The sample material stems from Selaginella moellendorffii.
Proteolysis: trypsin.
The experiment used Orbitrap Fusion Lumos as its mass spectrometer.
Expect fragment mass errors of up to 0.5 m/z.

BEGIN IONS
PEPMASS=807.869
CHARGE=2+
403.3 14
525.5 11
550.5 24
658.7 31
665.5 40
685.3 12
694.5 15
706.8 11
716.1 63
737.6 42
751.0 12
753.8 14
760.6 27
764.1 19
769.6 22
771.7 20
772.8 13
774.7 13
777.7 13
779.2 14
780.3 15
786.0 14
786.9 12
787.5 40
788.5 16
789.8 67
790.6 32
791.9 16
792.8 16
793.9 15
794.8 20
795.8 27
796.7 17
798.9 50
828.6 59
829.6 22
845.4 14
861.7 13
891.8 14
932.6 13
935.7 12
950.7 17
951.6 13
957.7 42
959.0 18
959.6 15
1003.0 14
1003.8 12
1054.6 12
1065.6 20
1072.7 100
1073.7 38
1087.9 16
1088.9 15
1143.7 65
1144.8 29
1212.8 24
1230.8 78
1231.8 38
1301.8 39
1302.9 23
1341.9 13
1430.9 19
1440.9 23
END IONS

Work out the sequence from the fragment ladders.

The precursor, m/z 807.869 with charge state 2+, has neutral mass 1613.723 Da.

y ions: C-terminus first, starting mass water plus a proton (19.018):
y? 403.3: +384.3 = a gap that this step does not resolve
y? 550.5: +147.2 = F
y? 665.5: +115.0 = D
y? 828.6: +163.1 = Y
y? 957.7: +129.1 = E
y? 1072.7: +115.0 = D
y? 1143.7: +71.0 = A
y? 1230.8: +87.1 = S
y? 1301.8: +71.0 = A
y? 1430.9: +129.1 = E
Gap between the last y ion and the whole peptide (MH+): 183.8 = a gap, perhaps A + L/I, or P + S

b series, N-terminal residue first, counted from a proton (1.007):
b? 658.7: +657.7 = a gap that this step does not resolve
b? 787.5: +128.8 = E
b? 950.7: +163.2 = Y
b? 1065.6: +114.9 = D
b? 1212.8: +147.2 = F
b? 1341.9: +129.1 = E
b? 1440.9: +99.0 = V
Step from the final b ion to the whole peptide (MH+ - H2O): 155.8 = R

These singly charged ions give only part of the sequence: <183.8>EASADEYDFEVR.

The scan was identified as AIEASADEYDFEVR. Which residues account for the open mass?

183.8 Da is AI, whose residues add up to 184.121.
The whole peptide comes to 1613.721 Da, against 1613.723 measured.

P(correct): 99%
Ion assignments:
m/z 1072.7: y8
m/z 1230.8: y10
m/z 1143.7: y9
m/z 716.1: y12++
m/z 828.6: y6
m/z 798.9: prec-H2O++
m/z 957.7: y7
m/z 665.5: y5
m/z 787.5: b8
m/z 1301.8: y11
m/z 1231.8: y10 isotope
m/z 1073.7: y8 isotope
m/z 658.7: b7
m/z 1144.8: y9 isotope
m/z 1212.8: b11
m/z 550.5: y4
m/z 1302.9: y11 isotope
m/z 1440.9: b13
m/z 769.6: b8-H2O
m/z 829.6: y6 isotope
m/z 1065.6: b10
m/z 1430.9: y12
m/z 950.7: b9
m/z 788.5: b8 isotope
m/z 403.3: y3
m/z 951.6: b9 isotope
m/z 1341.9: b12
m/z 932.6: b9-H2O
m/z 1054.6: y8-H2O
m/z 525.5: b6-H2O